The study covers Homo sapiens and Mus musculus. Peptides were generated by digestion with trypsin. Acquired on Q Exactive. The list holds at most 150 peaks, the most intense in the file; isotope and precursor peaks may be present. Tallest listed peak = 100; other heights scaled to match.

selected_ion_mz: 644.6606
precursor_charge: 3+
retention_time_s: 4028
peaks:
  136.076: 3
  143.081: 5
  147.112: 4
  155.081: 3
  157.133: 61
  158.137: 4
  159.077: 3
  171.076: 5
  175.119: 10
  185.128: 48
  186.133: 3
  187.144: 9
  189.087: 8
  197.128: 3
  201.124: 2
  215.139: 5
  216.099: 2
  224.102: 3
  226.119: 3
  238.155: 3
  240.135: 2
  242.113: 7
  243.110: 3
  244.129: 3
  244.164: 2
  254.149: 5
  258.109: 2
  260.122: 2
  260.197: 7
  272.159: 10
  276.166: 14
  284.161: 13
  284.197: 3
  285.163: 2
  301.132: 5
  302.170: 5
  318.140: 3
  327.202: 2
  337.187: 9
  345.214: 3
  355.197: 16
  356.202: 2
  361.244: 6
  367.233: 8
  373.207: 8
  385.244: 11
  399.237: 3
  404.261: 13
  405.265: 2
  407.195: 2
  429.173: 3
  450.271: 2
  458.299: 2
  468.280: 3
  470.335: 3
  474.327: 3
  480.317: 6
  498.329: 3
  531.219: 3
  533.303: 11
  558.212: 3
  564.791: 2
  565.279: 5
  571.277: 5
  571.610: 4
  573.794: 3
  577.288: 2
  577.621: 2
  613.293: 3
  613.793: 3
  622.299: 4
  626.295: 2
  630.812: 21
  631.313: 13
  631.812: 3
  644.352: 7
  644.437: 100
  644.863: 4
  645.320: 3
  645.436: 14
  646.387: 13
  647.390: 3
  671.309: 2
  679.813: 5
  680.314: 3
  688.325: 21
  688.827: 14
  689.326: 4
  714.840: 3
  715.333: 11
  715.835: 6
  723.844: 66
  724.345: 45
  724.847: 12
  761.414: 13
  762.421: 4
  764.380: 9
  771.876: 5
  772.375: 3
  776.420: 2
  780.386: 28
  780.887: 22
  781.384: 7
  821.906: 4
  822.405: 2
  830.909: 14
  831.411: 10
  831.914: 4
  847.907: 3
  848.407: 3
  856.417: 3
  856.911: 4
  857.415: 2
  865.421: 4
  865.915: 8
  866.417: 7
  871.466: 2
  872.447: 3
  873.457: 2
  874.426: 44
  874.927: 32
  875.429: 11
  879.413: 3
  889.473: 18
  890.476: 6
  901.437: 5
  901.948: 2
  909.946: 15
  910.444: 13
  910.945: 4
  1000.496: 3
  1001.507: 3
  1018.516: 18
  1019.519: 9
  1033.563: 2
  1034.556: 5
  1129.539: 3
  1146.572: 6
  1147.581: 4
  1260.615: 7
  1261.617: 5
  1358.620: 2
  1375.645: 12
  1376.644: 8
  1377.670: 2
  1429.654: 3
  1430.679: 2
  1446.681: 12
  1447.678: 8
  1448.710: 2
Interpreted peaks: [(175.119, "y1 +R"), (276.166, "y2 +T"), (404.261, "y3 +K"), (533.303, "y4 +E"), (646.387, "y5 +L"), (761.414, "y6 +D"), (889.473, "y7 +Q"), (1018.516, "y8 +E"), (1146.572, "y9 +Q"), (573.794, "y9^2"), (1260.615, "y10 +N"), (630.812, "y10^2"), (1375.645, "y11 +D"), (688.325, "y11^2"), (1446.681, "y12 +A"), (723.844, "y12^2"), (780.386, "y13^2 +I"), (830.909, "y14^2 +T"), (874.426, "y15^2 +S"), (909.946, "y16^2 +A"), (185.128, "b2 +LA"), (272.159, "b3 +S"), (373.207, "b4 +T"), (871.466, "y7-H2O"), (872.447, "y7-NH3"), (1000.496, "y8-H2O"), (1129.539, "y9-NH3"), (564.791, "y9-H2O^2"), (565.279, "y9-NH3^2"), (622.299, "y10-NH3^2"), (1358.620, "y11-NH3"), (679.813, "y11-NH3^2"), (1429.654, "y12-NH3"), (714.840, "y12-H2O^2"), (715.333, "y12-NH3^2"), (771.876, "y13-NH3^2"), (821.906, "y14-H2O^2"), (865.421, "y15-H2O^2"), (865.915, "y15-NH3^2"), (901.437, "y16-NH3^2"), (254.149, "b3-H2O"), (355.197, "b4-H2O"), (468.280, "b5-H2O"), (157.133, "a2"), (244.164, "a3"), (345.214, "a4"), (159.077, "AS internal"), (171.076, "ST-H2O internal"), (187.144, "TI-CO internal"), (189.087, "ST internal"), (197.128, "TI-H2O internal"), (215.139, "TI internal"), (242.113, "AST-H2O internal"), (243.110, "NQ internal"), (258.109, "QE internal"), (260.122, "AST internal"), (284.161, "STI-H2O internal"), (302.170, "STI internal"), (429.173, "ADNQ internal"), (158.137, "a2 M+1"), (186.133, "b2 M+1"), (285.163, "STI-H2O internal M+1"), (356.202, "b4-H2O M+1"), (405.265, "y3 M+1"), (631.313, "y10^2 M+1"), (631.812, "y10^2 M+2"), (647.390, "y5 M+1"), (680.314, "y11-NH3^2 M+1"), (688.827, "y11^2 M+1"), (689.326, "y11^2 M+2"), (715.835, "y12-NH3^2 M+1"), (724.345, "y12^2 M+1"), (724.847, "y12^2 M+2"), (762.421, "y6 M+1"), (772.375, "y13-NH3^2 M+1"), (780.887, "y13^2 M+1"), (781.384, "y13^2 M+2"), (822.405, "y14-H2O^2 M+1"), (831.411, "y14^2 M+1"), (831.914, "y14^2 M+2"), (866.417, "y15-NH3^2 M+1"), (873.457, "y7-NH3 M+1"), (874.927, "y15^2 M+1"), (875.429, "y15^2 M+2"), (890.476, "y7 M+1"), (910.444, "y16^2 M+1"), (910.945, "y16^2 M+2"), (1001.507, "y8-H2O M+1"), (1019.519, "y8 M+1"), (1147.581, "y9 M+1"), (1261.617, "y10 M+1"), (1376.644, "y11 M+1"), (1447.678, "y12 M+1")]
Best candidate: LASTIADNQEQDLEKTR
Posterior probability: 99%
Chemical formula: C79H134N24O32
Theoretical neutral mass: 1930.9596 Da
Precursor error: +0.2 ppm
Explained intensity: 75%
Backbone bonds with an ion: 16 of 16
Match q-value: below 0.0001
Protein's organism: Homo sapiens
Measured neutral mass: 1930.960 Da
Stretches of unproven order: none